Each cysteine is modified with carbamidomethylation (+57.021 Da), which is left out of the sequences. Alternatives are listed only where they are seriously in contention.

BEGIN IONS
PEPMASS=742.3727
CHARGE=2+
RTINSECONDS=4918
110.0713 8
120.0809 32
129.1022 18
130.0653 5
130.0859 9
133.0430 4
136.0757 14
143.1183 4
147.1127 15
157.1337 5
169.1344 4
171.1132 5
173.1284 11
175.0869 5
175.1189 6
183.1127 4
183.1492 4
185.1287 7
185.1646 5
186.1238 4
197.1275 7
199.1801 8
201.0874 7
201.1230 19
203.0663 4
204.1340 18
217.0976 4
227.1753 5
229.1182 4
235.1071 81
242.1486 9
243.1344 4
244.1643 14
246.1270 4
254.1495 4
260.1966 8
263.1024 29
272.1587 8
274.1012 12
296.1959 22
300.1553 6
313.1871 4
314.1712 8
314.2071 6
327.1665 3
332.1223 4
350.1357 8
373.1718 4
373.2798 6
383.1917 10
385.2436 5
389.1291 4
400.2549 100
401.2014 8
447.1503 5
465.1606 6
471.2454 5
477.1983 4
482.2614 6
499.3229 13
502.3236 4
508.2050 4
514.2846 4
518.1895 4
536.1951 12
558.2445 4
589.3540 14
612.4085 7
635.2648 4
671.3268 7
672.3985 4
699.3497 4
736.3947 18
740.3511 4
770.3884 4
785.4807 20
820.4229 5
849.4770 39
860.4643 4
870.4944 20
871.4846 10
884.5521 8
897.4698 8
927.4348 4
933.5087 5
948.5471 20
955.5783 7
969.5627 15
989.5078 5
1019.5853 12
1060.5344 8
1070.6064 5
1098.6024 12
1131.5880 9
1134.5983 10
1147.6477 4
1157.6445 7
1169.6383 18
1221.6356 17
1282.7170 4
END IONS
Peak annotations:
imm(F)	120.0809
y1-H2O	129.1022
y1-NH3	130.0859
y1	147.1127
a2	235.1071
y2	260.1966
b2	263.1024
internal SDA	274.1012
b3-H2O	332.1223
b3	350.1357
internal SDAV	373.1718
y3	373.2798
b4-H2O	447.1503
b4	465.1606
internal LM(ox)SE	477.1983
y4	502.3236
a5	508.2050
b5-H2O	518.1895
b5	536.1951
y5	589.3540
b6	635.2648
y6	736.3947
y7-CH4SO	785.4807
y7	849.4770
y8	948.5471
y9-CH4SO	955.5783
y9	1019.5853
y10-CH4SO	1070.6064
y10	1134.5983
y11-CH4SO	1157.6445
y11	1221.6356
Interpretation: DFSDAVLM(ox)SEILK - high, 99%
Chemical formula: C65H106N14O23S; Calculated mass: 1482.7276 Da; Mass error: +2.2 ppm; Source protein: CH-like domain-containing protein (100123853, A0A7M7G9Z5); Position in protein: 53-65; Protein's organism: Nasonia vitripennis; Order not shown by the fragments: D1-F2
Likely co-fragmented peptide: ISIAEVEEIVPVGK, charge 2, m/z 741.92; its peaks: b2 201.1230, y2 204.1340, b3 314.2071, b4 385.2436, y4 400.2549, y5 499.3229, b5 514.2846, y6 612.4085, y8 870.4944, y9 969.5627, y10 1098.6024, y11 1169.6383, y12 1282.7170

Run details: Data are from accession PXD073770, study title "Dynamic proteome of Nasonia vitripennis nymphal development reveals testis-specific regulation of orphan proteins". The sample analysed here came from Nasonia vitripennis. Protein cleavage by trypsin. The instrument in this experiment was Q Exactive HF.